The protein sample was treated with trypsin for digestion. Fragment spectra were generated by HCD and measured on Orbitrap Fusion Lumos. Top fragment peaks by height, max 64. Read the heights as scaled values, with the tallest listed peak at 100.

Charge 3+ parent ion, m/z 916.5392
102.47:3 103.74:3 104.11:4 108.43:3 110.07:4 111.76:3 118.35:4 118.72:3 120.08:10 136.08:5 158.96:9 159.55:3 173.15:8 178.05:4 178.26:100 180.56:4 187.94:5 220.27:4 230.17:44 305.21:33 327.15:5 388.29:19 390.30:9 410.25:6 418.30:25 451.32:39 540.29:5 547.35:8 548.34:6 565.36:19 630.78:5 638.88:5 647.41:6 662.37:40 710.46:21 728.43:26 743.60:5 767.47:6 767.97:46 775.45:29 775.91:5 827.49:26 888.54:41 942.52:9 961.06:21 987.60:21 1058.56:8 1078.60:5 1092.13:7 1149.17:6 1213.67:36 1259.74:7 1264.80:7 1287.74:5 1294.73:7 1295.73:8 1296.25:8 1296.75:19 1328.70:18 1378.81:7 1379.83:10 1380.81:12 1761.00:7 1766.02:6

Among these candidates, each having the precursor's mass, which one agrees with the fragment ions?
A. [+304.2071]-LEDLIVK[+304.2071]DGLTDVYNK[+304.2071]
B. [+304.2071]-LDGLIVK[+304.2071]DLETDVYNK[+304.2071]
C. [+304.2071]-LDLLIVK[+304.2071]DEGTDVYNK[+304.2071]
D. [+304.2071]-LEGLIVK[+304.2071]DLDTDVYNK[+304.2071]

A

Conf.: almost certain
Peak labels: {"b8++": 767.97, "b5": 888.54, "b3": 662.37, "y1": 451.32, "y8": 1213.67, "cleaved tag": 305.21, "b4": 775.45, "y3": 728.43, "y4": 827.49, "b1": 418.30, "b6": 987.60, "b12++": 961.06, "b7++": 710.46, "y2": 565.36, "y9": 1328.70, "y5": 942.52, "a1": 390.30, "b2": 547.35, "b14++": 1092.13, "y10": 1761.00, "y2-NH3": 548.34, "int. VK[+304.2071]D": 647.41, "imm Y": 136.08}